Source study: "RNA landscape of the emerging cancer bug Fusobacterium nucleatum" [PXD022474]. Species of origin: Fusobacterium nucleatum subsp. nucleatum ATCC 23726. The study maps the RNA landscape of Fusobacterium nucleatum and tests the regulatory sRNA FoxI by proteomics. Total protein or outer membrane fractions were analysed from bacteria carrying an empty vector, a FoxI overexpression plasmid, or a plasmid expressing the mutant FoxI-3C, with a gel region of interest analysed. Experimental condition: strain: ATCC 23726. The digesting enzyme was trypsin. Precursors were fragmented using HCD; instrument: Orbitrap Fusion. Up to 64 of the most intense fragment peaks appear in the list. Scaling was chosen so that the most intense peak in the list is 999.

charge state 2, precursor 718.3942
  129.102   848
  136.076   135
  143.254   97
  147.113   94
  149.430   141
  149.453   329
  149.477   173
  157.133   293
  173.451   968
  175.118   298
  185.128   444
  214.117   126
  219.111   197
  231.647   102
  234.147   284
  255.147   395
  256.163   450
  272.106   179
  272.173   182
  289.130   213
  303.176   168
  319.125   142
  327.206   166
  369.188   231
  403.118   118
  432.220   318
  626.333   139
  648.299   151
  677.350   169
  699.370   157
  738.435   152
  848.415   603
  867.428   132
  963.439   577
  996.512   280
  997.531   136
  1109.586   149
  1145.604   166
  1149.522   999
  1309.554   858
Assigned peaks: y1 at 147.11; y2 at 234.15; y8 at 996.51; y9 at 1109.59; y11^2+ at 626.33; b2 at 185.13; b3 at 256.16; b4 at 327.21; y1-H2O at 129.10; a2 at 157.13; int(AAA) at 214.12; imm(Y) at 136.08
Top candidate: LAAALEENKYVSK (prob. 99%)
Modified residues: none | Theoretical neutral mass: 1434.7718 Da | Share of listed intensity explained: 29% | Bonds covered: 6 of 12 | Protein: Cys/Met metabolism PLP-dependent enzyme (HMPREF0397_2021, D5RFN6) | Location: 270-282 | Taxon: Fusobacterium nucleatum | Measured neutral mass: 1434.774 Da | Residues the ladder does not order: L1-A2, E6-V11